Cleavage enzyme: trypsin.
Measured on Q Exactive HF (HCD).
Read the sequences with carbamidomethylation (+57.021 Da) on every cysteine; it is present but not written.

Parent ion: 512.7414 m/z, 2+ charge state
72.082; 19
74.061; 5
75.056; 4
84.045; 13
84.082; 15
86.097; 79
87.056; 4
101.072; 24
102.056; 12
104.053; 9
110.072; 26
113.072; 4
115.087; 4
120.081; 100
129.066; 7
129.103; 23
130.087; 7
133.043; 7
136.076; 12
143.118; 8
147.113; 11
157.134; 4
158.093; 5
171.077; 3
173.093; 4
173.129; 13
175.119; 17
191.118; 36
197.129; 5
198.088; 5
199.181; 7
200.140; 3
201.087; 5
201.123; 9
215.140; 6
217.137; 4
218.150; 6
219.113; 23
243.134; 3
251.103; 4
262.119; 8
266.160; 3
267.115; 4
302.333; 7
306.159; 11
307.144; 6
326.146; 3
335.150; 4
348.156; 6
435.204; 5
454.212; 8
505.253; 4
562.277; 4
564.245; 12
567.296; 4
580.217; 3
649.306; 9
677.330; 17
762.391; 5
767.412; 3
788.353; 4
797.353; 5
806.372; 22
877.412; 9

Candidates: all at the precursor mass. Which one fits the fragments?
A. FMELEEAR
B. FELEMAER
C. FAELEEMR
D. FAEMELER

Option: C; peptide: FAELEEMR. Matches among the b and y ions: 2 for A, 2 for B, 9 for C and 6 for D.

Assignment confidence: almost certain, 99%
Assigned peaks: 84.045 [Imm-E-18], 86.097 [Imm-L/I], 102.056 [Imm-E], 104.053 [Imm-M], 120.081 [Imm-F], 158.093 [y1-17], 173.093 [AE-28 internal], 175.119 [y1], 191.118 [a2], 201.087 [AE internal], 215.140 [EL-28 internal], 219.113 [b2], 243.134 [EL internal], 306.159 [y2], 348.156 [b3], 435.204 [y3], 564.245 [y4], 677.330 [y5], 806.372 [y6], 877.412 [y7]